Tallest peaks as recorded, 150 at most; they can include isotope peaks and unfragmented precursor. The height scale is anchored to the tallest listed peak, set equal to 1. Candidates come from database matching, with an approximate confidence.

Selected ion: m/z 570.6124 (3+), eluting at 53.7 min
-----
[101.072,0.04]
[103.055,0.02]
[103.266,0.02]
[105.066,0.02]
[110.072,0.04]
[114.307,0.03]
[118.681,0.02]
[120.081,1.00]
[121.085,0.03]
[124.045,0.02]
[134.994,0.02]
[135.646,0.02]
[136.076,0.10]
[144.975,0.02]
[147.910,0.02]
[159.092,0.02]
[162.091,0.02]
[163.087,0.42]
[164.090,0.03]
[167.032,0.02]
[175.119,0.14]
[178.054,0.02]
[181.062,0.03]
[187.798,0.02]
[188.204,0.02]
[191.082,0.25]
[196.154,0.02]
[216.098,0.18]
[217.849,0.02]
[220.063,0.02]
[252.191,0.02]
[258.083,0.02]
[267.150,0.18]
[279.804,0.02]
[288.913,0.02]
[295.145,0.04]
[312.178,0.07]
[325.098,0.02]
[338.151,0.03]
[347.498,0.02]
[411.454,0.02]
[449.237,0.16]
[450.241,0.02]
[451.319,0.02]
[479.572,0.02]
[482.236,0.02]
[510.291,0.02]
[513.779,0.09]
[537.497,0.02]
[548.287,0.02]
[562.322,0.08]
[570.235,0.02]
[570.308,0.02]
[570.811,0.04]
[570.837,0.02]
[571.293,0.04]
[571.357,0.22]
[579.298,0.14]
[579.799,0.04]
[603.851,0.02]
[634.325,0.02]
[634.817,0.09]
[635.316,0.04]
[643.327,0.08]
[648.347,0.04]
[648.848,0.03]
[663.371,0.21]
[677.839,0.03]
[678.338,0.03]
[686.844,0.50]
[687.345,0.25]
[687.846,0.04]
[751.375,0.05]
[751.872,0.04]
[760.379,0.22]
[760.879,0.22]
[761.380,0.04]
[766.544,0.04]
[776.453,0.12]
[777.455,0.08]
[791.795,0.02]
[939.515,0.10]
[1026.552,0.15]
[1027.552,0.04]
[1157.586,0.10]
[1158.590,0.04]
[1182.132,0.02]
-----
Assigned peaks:
- 101.072: imm Q
- 110.072: imm H
- 120.081: imm F
- 121.085: imm F 13C
- 136.076: imm Y
- 163.087: a(1)
- 164.090: a(1) 13C
- 175.119: y(1)
- 191.082: b(1)
- 216.098: int. SQ
- 312.178: y(2)
- 338.151: b(2)
- 449.237: y(3)
- 450.241: y(3) 13C
- 513.779: y(8)++
- 562.322: y(4)
- 579.298: y(9)++
- 579.799: y(9)++ 13C
- 634.325: y(10)-H2O++
- 634.817: y(10)-NH3++
- 635.316: y(10)-NH3++ 13C
- 643.327: y(10)++
- 663.371: y(5)
- 677.839: y(11)-H2O++
- 678.338: y(11)-NH3++
- 686.844: y(11)++
- 687.345: y(11)++ 13C
- 687.846: y(11)++ 13C2
- 751.375: y(12)-H2O++
- 751.872: y(12)-H2O++ 13C
- 760.379: y(12)++
- 760.879: y(12)++ 13C
- 761.380: y(12)++ 13C2
- 776.453: y(6)
- 777.455: y(6) 13C
- 939.515: y(7)
- 1026.552: y(8)
- 1027.552: y(8) 13C
- 1157.586: y(9)
- 1158.590: y(9) 13C
Proposed sequence: (carb)-FFSQMSYLTIHHR, 99%
Calculated mass: 1708.8144 Da
Precursor error: +0.6 ppm

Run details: This one is from Homo sapiens. Conditions of this sample: strain: U2OS; material: cells; method: Q Exactive HF; fraction: F6. The enzyme used for digestion was trypsin. Ions fragmented via HCD.